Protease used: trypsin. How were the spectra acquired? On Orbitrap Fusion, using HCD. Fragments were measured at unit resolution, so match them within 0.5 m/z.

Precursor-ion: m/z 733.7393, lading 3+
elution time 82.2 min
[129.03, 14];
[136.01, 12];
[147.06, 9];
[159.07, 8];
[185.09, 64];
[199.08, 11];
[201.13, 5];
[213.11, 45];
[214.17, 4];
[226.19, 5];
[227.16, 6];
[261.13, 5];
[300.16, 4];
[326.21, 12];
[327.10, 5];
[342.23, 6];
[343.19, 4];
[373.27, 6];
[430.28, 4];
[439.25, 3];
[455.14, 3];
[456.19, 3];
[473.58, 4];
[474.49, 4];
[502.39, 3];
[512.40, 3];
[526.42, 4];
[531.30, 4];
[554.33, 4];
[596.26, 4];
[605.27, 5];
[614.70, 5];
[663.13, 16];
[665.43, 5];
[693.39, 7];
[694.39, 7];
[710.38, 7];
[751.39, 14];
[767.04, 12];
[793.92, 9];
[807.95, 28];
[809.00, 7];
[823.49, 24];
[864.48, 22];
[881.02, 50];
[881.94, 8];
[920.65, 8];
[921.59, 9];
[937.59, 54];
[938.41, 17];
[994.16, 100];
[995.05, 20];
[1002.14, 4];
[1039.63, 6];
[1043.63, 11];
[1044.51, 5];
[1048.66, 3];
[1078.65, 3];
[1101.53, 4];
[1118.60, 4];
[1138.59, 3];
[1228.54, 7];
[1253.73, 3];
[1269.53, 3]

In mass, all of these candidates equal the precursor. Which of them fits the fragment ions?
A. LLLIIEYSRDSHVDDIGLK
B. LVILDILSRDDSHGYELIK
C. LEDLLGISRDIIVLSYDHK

Pick B, LVILDILSRDDSHGYELIK.

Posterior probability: 0.99
Peaks accounted for: 147.06 [y1] | 373.27 [y3] | 502.39 [y4] | 665.43 [y5] | 430.28 [y7²⁺] | 531.30 [y9²⁺] | 710.38 [y12²⁺] | 767.04 [y13²⁺] | 823.49 [y14²⁺] | 881.02 [y15²⁺] | 937.59 [y16²⁺] | 994.16 [y17²⁺] | 663.13 [y17³⁺] | 1043.63 [y18²⁺] | 213.11 [b2] | 326.21 [b3] | 439.25 [b4] | 554.33 [b5] | 1138.59 [b10] | 1253.73 [b11] | 129.03 [y1-H2O] | 185.09 [a2] | 136.01 [immonium Y]